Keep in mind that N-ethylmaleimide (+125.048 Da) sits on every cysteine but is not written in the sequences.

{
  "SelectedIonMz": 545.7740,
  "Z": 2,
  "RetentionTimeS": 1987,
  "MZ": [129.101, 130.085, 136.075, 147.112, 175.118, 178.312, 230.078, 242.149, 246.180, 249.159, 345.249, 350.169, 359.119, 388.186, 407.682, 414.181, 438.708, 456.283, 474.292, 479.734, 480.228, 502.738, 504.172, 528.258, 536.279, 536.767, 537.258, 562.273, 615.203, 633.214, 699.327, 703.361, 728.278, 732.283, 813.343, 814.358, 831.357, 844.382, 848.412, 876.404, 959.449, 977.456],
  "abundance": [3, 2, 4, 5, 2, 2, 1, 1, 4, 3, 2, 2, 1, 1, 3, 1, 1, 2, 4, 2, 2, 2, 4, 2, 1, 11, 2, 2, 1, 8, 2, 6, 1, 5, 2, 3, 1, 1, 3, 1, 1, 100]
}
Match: IQ[Ammonia-loss]YGGDEVVK - 0.70
Assignments:
  129.101 y1-H2O
  130.085 y1-NH3
  136.075 immonium Y
  147.112 y1
  230.078 int(GGD)
  246.180 y2
  345.249 y3
  359.119 int(GGDE)
  388.186 b3
  456.283 y4-H2O
  474.292 y4
  480.228 y9-H2O²⁺
  536.767 parent-H2O²⁺
  537.258 parent-NH3²⁺
  703.361 y7
  848.412 y8-H2O
  959.449 y9-H2O
  977.456 y9

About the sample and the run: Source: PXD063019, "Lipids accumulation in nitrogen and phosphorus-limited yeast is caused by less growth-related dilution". Species listed for the study: Yarrowia lipolytica and Rhodotorula toruloides. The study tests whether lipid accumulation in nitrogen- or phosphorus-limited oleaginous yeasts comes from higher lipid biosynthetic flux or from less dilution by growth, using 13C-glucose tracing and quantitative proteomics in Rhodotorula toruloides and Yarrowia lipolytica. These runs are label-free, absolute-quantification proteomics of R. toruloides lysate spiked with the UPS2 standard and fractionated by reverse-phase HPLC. Digestion protease: trypsin. The technique used to fragment the peptides was HCD.